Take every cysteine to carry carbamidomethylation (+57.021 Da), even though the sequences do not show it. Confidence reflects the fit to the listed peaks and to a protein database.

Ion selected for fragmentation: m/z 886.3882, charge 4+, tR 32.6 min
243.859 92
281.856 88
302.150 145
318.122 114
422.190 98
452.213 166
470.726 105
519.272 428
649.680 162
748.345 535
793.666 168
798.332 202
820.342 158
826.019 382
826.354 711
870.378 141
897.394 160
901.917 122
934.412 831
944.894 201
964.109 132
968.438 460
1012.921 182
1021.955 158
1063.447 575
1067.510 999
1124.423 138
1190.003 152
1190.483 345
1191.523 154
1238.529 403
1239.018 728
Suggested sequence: GPFAQCHAVVPPQEHFEECMKEGEGGDALCR
How sure: 90%
Mods: only the fixed ones
Elemental formula: C149H224N44O49S4
Monoisotopic mass: 3541.5272 Da
Share of listed intensity explained: 74%
Backbone bonds with an ion: 12 of 30
Measured neutral mass: 3541.524 Da
Fragment assignments:
1067.510,b10
934.412,y9
826.354,y21^3+ M+1
1063.447,y10
748.345,y7
968.438,b9
519.272,y4
1238.529,y21^2+
826.019,y21^3+
798.332,b7
1012.921,y17^2+
793.666,y20^3+
452.213,int(PPQE)
1021.955,b18-H2O^2+
1191.523,y11
1190.003,y20^2+
302.150,b3
870.378,b22^3+
901.917,b16^2+
318.122,y2-NH3

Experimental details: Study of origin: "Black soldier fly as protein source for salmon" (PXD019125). The sample was prepared from Salmo salar. The study tested how diets with graded levels of black soldier fly larvae meal or paste, replacing part of the protein of a fishmeal and plant protein control diet, affect gut health, immune response and the skin mucus proteome of pre-smolt Atlantic salmon. Seven diets (two controls, three larvae meal levels, two larvae paste levels) were fed to triplicate tanks for seven weeks, and skin mucus from three fish per diet was analysed by label-free proteomics. Experimental condition: material: skin mucus; time: 7 weeks of feeding. Cleavage enzyme: trypsin. Which instrument and fragmentation? Q Exactive and HCD.